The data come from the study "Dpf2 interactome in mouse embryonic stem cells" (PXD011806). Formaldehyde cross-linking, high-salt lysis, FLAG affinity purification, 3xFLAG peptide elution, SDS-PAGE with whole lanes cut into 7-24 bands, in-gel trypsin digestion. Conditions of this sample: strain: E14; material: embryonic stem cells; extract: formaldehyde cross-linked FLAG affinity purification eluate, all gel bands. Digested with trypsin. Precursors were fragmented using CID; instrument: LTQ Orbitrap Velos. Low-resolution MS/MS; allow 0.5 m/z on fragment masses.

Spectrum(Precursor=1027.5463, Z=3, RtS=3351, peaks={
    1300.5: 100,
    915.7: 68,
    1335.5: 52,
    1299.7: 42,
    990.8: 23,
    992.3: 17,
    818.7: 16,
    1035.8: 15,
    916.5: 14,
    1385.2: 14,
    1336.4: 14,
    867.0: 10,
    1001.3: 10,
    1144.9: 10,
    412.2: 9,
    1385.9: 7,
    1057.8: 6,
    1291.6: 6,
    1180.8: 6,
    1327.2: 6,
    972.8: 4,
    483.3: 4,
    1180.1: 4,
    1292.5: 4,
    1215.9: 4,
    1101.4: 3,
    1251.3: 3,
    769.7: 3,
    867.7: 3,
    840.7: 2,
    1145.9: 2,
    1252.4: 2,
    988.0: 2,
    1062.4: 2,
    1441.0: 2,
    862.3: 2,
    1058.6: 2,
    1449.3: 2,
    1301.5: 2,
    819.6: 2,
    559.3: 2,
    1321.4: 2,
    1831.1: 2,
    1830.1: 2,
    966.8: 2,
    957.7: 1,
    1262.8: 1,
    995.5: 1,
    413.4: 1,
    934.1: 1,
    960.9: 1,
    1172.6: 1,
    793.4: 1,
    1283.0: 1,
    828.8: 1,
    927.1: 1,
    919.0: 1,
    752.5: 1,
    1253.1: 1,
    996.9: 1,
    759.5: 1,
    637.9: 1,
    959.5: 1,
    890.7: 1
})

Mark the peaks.
818.7 y14++, 915.7 y16++, 972.8 y17++, 1001.3 y18++, 1057.8 y19++, 1101.4 y20++, 1144.9 y21++, 1180.1 y22++, 1215.9 y23++, 1251.3 y24++, 1299.7 y25++, 1335.5 y26++, 1385.2 y27++, 412.2 b4, 483.3 b5, 992.3 y18-H2O++, 862.3 b10-H2O, 1062.4 b12-H2O, 867.0 y15++ or y25+++

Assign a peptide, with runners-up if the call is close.
[Acetyl]-AAQVAPAAASSLGNPPPPPSELKKAEQQQR
ID confidence: 0.99